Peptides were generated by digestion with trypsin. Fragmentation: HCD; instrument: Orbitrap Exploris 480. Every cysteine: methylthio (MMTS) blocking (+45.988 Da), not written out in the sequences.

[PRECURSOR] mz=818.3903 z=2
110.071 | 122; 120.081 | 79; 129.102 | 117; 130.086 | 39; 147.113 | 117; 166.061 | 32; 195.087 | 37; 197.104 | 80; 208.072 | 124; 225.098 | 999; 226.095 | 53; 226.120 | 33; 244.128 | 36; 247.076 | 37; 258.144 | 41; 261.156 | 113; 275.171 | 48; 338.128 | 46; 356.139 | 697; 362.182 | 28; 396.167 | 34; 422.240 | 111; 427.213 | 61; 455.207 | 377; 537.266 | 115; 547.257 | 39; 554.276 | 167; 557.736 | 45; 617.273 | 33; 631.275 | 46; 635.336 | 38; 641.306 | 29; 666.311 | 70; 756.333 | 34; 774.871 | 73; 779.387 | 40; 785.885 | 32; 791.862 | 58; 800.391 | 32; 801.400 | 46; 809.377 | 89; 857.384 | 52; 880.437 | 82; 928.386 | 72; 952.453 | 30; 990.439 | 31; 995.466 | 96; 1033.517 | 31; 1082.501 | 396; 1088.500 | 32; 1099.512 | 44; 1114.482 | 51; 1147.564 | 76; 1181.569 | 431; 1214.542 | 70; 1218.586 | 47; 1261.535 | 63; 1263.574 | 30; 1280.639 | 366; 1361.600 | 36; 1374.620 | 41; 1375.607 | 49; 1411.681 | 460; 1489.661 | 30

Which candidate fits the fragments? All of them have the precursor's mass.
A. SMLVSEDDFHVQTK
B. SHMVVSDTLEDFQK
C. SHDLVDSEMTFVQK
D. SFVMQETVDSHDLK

Best fit: B
Ion matches (b and y): 3 for A, 24 for B, 7 for C and 5 for D.

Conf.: 0.99
Explained peaks:
147.113: y1
275.171: y2
422.240: y3
537.266: y4
666.311: y5
779.387: y6
880.437: y7
995.466: y8
1082.501: y9
1181.569: y10
1280.639: y11
1411.681: y12
774.871: y13²⁺
225.098: b2
356.139: b3
455.207: b4
554.276: b5
641.306: b6
756.333: b7
857.384: b8
1099.512: b10
1214.542: b11
1361.600: b12
1489.661: b13
129.102: y1-H2O
130.086: y1-NH3
258.144: y2-NH3
338.128: b3-H2O
952.453: b9-H2O
197.104: a2
427.213: a4
809.377: p-H2O²⁺
110.071: imm. H
120.081: imm. F